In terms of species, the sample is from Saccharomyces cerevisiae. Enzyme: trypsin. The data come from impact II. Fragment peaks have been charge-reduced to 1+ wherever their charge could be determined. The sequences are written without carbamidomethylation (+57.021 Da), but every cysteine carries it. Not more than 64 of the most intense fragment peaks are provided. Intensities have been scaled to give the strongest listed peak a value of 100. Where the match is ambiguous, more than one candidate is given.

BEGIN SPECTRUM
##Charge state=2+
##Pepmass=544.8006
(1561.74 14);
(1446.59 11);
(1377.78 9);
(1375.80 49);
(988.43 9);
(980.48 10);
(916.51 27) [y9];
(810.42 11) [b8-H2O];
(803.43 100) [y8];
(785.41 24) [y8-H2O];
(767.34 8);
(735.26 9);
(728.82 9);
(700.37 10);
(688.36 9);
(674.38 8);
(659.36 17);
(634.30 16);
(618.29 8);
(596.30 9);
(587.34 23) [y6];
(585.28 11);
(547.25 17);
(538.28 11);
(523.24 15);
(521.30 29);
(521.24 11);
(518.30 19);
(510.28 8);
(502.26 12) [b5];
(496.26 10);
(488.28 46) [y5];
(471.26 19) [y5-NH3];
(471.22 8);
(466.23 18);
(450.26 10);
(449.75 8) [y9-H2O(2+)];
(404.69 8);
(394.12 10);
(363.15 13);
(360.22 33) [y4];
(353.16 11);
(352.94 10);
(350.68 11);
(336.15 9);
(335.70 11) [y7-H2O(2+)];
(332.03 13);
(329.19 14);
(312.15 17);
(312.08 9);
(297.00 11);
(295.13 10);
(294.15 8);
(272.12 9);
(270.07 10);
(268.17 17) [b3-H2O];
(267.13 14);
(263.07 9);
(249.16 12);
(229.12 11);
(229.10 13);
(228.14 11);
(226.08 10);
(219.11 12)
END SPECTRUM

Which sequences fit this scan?
ATLDTVQVGGK (secure)

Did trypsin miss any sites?
Zero missed sites.

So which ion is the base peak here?
The annotation at m/z 803.43 is y8, which stands for the last 8 residues (DTVQVGGK), charge 1+.

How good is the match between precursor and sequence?
We calculate m/z 544.8009, so the error is -0.6 ppm.